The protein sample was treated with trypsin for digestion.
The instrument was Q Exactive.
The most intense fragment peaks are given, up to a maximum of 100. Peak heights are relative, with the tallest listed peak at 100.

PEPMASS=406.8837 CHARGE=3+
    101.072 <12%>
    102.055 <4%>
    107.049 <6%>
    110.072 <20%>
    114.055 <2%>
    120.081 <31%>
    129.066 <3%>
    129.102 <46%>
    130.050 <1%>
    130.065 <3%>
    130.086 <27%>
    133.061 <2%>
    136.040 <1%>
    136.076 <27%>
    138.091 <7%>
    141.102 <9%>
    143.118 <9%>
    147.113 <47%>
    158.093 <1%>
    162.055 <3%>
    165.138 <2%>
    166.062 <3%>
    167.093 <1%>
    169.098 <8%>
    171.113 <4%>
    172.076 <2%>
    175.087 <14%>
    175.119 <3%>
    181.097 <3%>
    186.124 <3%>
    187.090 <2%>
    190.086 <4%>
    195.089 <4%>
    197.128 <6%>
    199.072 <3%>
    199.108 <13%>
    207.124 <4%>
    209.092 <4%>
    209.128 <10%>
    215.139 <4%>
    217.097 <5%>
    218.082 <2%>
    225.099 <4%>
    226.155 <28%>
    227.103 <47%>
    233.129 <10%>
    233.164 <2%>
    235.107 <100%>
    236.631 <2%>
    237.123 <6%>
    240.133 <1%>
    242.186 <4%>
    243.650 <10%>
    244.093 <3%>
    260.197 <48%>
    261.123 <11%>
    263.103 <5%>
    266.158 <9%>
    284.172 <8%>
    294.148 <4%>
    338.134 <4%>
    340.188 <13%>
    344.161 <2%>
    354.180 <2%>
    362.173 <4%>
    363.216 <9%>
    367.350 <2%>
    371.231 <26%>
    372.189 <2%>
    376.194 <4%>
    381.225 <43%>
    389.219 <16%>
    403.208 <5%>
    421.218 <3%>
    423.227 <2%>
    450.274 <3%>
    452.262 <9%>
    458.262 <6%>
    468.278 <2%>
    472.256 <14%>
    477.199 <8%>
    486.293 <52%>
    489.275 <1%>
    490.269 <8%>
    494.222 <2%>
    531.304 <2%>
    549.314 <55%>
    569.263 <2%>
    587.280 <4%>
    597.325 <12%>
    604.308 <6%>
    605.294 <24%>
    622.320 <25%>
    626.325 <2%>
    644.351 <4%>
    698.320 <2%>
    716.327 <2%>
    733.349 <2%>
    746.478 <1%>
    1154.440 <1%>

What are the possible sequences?
#1 KPYTDQPEIK - 99%

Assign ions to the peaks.
101.07,Imm-Q
102.06,Imm-E
129.10,y1-H2O
130.09,y1-NH3
136.08,Imm-Y
147.11,y1
209.13,b2-NH3
226.16,b2
236.63,b4-H2O 2+
237.12,b4-NH3 2+
242.19,y2-H2O
243.65,y4 2+
260.20,y2
294.15,b5-H2O 2+
340.19,PEI internal
344.16,PYT-H2O internal
362.17,PYT internal
371.23,y3-H2O
372.19,b3-NH3
389.22,b3
468.28,y4-H2O
472.26,b4-H2O
477.20,PYTD internal
486.29,y4
490.27,b4
587.28,b5-H2O
597.33,y5-NH3
605.29,b5
716.33,b6-NH3
733.35,b6